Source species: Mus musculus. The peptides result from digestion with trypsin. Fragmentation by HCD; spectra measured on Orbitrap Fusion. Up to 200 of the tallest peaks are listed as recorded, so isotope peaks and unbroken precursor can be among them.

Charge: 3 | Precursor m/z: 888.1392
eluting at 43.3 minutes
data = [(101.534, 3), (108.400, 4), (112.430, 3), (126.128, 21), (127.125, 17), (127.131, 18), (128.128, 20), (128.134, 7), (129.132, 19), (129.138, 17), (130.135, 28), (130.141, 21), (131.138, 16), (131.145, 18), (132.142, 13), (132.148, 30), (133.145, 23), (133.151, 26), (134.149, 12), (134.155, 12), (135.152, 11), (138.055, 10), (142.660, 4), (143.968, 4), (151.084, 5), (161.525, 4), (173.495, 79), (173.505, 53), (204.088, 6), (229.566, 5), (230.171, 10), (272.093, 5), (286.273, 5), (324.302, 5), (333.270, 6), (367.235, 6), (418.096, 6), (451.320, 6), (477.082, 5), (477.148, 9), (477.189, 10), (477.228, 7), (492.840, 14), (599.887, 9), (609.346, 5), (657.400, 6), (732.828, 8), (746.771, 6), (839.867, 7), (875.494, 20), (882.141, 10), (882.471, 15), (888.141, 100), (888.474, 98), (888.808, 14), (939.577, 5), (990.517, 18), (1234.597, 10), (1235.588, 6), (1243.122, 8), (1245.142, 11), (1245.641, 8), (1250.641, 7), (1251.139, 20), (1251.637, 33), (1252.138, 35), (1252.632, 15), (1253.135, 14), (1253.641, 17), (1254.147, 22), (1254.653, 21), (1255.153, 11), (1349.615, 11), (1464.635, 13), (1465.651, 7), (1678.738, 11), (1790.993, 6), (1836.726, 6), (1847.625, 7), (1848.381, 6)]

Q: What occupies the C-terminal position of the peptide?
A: Lysine, i.e. K.

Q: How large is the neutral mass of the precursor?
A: 2661.396 Da, where the mass equals 3 times (m/z − 1.00728).

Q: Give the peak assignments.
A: reporter ion at 126.128 | reporter ion at 127.125 | reporter ion at 127.131 | reporter ion at 128.128 | reporter ion at 128.134 | reporter ion at 129.132 | reporter ion at 129.138 | reporter ion at 130.135 | reporter ion at 130.141 | reporter ion at 131.138 | reporter ion at 131.145 | reporter ion at 132.142 | reporter ion at 132.148 | reporter ion at 133.145 | reporter ion at 133.151 | reporter ion at 134.149 | reporter ion at 134.155 | reporter ion at 135.152 | y1 at 451.320 | y3(2+) at 492.840 | y5(2+) at 599.887 | y6(2+) at 657.400 | b10(2+) at 732.828 | b12(2+) at 839.867 | b5 at 875.494 | precursor-H2O(3+) at 882.141 | precursor-H2O(3+) isotope at 882.471 | precursor(3+) at 888.141 | precursor(3+) isotope at 888.474 | precursor(3+) 2nd isotope at 888.808 | b6 at 990.517 | b8 at 1234.597 | b9 at 1349.615 | b10 at 1464.635 | b12 at 1678.738

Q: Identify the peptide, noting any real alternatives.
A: (+304.21)-RVAEDDEDDDVDTK(+304.21)K(+304.21)
Match probability: 0.99